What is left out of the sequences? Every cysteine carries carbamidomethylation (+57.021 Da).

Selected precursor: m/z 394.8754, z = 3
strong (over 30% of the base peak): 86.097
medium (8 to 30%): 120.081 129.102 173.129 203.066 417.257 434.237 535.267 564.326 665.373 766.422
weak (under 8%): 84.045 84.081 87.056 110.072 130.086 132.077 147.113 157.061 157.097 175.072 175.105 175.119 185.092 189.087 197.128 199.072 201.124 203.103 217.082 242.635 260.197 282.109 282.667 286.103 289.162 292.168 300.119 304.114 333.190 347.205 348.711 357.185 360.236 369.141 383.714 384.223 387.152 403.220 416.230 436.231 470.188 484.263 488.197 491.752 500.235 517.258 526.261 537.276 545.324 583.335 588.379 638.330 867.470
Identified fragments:
- y1, 147.113
- y3, 360.236
- y4, 417.257
- y5, 564.326
- y5^2, 282.667
- y6, 665.373
- y6^2, 333.190
- y7, 766.422
- y7^2, 383.714
- y8, 867.470
- y8^2, 434.237
- y9^2, 491.752
- y10^2, 535.267
- b2, 201.124
- y1-H2O, 129.102
- y1-NH3, 130.086
- y10-H2O^2, 526.261
- b5-H2O, 500.235
- a2, 173.129
- int. SD-CO, 175.072
- int. TT-H2O, 185.092
- int. DT-CO, 189.087
- int. DT-H2O, 199.072
- int. SD, 203.066
- int. TT, 203.103
- int. DT, 217.082
- int. SDT-H2O, 286.103
- int. SDT, 304.114
- imm K-NH3, 84.081
- imm L/I, 86.097
- imm F, 120.081
Sequence: ISDTTTFGGRK, 99%
Modified residues: none; Monoisotopic mass: 1181.6041 Da; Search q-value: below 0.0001; Neutral mass: 1181.604 Da

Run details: In terms of species, the sample is from Pseudomonas aeruginosa PAO1. Recorded for this sample: strain: PAO1; material: cell lysate; medium: iron-starvation medium. Proteolysis: trypsin. Recorded on Q Exactive.